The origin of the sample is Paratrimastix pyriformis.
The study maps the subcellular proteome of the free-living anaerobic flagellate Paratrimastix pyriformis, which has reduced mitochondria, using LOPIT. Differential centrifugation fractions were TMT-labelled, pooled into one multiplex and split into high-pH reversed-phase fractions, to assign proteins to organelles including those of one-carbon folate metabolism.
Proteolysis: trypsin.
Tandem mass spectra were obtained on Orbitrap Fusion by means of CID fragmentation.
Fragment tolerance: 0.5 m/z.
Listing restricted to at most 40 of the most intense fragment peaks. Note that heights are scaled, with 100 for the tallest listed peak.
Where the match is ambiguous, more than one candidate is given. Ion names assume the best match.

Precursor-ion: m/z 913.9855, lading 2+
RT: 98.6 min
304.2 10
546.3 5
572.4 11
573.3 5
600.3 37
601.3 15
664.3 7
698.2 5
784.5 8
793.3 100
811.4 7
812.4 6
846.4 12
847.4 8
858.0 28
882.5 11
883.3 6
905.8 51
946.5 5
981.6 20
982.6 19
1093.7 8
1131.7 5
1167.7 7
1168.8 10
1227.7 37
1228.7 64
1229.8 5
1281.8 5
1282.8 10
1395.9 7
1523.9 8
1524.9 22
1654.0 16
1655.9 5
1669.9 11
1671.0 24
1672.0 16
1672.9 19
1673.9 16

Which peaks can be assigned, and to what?
| m/z | ion |
|---|---|
| 304.2 | y2 +ER |
| 546.3 | y4 +LE |
| 846.4 | y6 +WN |
| 1227.7 | y10 |
| 600.3 | b3 +[Acetyl]-AEK[TMT6plex] |
| 811.4 | b5 +PN |
| 882.5 | b6 +A |
| 981.6 | b7 +V |
| 1167.7 | b8 +W |
| 1281.8 | b9 +N |
| 1523.9 | b11 +LE |
| 572.4 | a3 |
| 793.3 | y11^2 or b5-H2O |
| 905.8 | precursor-NH3^2 |
| 601.3 | b3 isotope |
| 847.4 | y6 isotope |
| 883.3 | b6 isotope |

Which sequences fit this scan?
[Acetyl]-AEK[TMT6plex]PNAVWNLEER
ID confidence: 0.99

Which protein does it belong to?
Importin subunit alpha (PAPYR_148, A0ABQ8UV00), residues 2 to 14.